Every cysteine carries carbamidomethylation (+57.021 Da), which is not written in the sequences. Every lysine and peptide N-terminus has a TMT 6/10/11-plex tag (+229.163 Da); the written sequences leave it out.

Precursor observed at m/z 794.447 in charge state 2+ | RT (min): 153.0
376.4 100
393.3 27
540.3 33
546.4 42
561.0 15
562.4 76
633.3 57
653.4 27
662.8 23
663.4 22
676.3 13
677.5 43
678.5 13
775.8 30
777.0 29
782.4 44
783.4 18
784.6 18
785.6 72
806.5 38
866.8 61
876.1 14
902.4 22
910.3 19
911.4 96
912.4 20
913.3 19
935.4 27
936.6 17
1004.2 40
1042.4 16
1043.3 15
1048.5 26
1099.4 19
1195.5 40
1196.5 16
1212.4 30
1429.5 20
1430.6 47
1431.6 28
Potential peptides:
- YFLEEMGIK: 99%
PTMs: only the fixed ones
Formula: C69[13C]8H120N12[15N]2O19S
Share of listed intensity explained: 57%
Bonds covered: 8 of 8
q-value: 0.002
Species: Mus musculus
Order not fixed by the main ion series: none
Fragment ions:
376.4: y1 +K
546.4: y3 +GI
677.5: y4 +M
806.5: y5 +E
935.4: y6 +E
1048.5: y7 +L
1195.5: y8 +F
393.3: b1 +Y
540.3: b2 +F
653.4: b3 +L
782.4: b4 +E
911.4: b5 +E
1042.4: b6 +M
1099.4: b7 +G
1212.4: b8 +I
785.6: p-H2O^2
678.5: y4+i
783.4: b4+i
912.4: b5+i
936.6: y6+i
1196.5: y8+i

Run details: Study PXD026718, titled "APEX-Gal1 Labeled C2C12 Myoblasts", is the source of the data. Source organism: Mus musculus. Recorded for this sample: strain: C2C12; material: myoblast cells; treatment: APEX-galectin-1 proximity labeling; extract: streptavidin enrichment of biotinylated proteins. The sample was digested using trypsin. Measured on Orbitrap Fusion (CID). Fragment tolerance: 0.5 m/z.